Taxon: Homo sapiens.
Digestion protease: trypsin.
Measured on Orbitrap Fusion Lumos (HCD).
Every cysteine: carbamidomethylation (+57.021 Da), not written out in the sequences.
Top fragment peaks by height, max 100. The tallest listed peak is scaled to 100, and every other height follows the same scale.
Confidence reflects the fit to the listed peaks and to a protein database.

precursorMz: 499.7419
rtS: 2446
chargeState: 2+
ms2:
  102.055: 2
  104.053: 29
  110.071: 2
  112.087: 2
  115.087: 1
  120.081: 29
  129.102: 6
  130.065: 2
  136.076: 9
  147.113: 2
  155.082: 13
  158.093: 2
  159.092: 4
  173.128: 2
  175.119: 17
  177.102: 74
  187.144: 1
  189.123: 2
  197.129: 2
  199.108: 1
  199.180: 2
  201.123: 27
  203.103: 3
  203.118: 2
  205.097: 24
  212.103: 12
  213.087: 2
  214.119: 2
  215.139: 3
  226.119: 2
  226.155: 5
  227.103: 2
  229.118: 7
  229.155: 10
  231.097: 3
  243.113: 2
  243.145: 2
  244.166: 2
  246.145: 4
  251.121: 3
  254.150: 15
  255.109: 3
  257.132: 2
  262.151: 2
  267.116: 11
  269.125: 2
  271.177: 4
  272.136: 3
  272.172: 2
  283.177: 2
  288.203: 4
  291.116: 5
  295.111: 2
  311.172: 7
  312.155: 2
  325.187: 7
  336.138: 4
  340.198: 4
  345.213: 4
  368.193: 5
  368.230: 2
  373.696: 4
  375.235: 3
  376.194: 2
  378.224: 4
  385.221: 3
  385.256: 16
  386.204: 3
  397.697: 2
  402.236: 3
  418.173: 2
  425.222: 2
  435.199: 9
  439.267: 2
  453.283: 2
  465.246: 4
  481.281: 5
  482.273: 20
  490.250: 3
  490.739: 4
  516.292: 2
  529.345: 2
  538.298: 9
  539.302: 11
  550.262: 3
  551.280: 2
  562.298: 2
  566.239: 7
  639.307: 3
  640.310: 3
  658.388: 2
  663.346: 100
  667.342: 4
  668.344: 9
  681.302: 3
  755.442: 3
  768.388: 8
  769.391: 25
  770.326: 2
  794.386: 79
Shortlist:
* GFMYDRPL (0.70)
* other (0.30)
Peak assignments:
imm(M)	104.053
imm(R-17)	112.087
imm(F)	120.081
imm(Y)	136.076
a2	177.102
b2	205.097
y2	229.155
int MY-28	267.116
int DR	272.136
int MY	295.111
b3	336.138
y3-17	368.230
y3	385.256
y6^2	397.697
int YDR	435.199
y4-18	482.273
prec-18^2	490.739
int MYDR	566.239
y5	663.346
b6	770.326
y6	794.386